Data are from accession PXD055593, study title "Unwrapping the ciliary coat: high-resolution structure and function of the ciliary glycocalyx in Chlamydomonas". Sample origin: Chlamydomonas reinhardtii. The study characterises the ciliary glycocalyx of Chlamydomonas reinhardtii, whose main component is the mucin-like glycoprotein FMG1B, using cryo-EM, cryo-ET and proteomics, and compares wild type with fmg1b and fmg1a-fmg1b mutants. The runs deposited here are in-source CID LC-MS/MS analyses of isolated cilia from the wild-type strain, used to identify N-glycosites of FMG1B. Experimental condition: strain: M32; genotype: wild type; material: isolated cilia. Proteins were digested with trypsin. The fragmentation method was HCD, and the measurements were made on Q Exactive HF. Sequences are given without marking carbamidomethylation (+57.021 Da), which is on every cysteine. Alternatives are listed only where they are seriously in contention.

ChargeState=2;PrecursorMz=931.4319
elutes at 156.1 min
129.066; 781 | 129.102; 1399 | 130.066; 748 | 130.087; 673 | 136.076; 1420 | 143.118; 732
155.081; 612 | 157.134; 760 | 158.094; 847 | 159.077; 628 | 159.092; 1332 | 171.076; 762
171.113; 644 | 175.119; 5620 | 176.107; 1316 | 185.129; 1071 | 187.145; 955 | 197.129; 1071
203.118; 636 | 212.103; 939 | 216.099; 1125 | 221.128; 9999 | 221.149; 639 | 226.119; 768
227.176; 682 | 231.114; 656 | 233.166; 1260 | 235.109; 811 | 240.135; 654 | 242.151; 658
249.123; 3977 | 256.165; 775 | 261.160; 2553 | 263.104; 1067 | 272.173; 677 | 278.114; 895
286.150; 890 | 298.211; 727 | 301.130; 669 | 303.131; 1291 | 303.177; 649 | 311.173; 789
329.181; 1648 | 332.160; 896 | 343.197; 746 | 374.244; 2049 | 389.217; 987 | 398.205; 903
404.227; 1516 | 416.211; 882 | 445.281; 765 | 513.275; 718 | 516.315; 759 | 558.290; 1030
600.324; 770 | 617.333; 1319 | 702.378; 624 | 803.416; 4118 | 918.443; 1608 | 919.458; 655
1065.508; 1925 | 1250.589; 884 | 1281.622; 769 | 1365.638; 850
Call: TFTFDNAFDWNVTQR (prob. 0.99)
PTMs: none
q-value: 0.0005
Observed mass: 1860.849 Da
Order taken from the database: T1-F2, T3-D5, N6-A7, N11-V12
Ions assigned: 158.094 = y1-NH3, 159.092 = W immonium, 175.119 = y1, 221.128 = a2, 231.114 = b2-H2O, 235.109 = int. FD-CO, 249.123 = b2, 263.104 = int. FD, 286.150 = y2-NH3, 301.130 = int. WN, 303.177 = y2, 311.173 = int. VTQ-H2O, 329.181 = int. VTQ, 332.160 = b3-H2O, 404.227 = y3, 617.333 = y5, 803.416 = y6, 918.443 = y7, 1065.508 = y8, 1250.589 = y10